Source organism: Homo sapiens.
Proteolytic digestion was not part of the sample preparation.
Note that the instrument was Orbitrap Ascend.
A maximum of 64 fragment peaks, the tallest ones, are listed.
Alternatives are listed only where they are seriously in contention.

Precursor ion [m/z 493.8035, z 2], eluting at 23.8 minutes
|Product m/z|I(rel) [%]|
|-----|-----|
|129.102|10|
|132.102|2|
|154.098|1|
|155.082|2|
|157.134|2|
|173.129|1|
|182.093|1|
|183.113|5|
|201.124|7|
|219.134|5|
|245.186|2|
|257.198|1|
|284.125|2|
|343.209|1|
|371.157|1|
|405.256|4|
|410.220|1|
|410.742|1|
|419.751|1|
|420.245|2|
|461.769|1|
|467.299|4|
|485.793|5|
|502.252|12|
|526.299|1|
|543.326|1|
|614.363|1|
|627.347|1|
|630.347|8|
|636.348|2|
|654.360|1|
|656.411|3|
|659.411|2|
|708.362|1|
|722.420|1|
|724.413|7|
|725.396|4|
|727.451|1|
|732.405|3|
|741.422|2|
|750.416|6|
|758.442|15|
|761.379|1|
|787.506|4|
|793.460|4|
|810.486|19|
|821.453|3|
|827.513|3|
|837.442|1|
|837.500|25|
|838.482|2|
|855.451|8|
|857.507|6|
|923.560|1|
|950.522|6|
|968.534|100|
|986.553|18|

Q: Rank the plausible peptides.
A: QAKSKQAIL
Estimated confidence: confident

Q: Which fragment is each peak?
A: 132.102: y1 | 182.093: b2-18 | 245.186: y2 | 526.299: b5-17 | 543.326: b5 | 654.360: b6-17 | 659.411: y6 | 724.413: b7-18 | 725.396: b7-17 | 787.506: y7 | 837.500: b8-18 | 838.482: b8-17

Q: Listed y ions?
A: y1, y2, y6 and y7.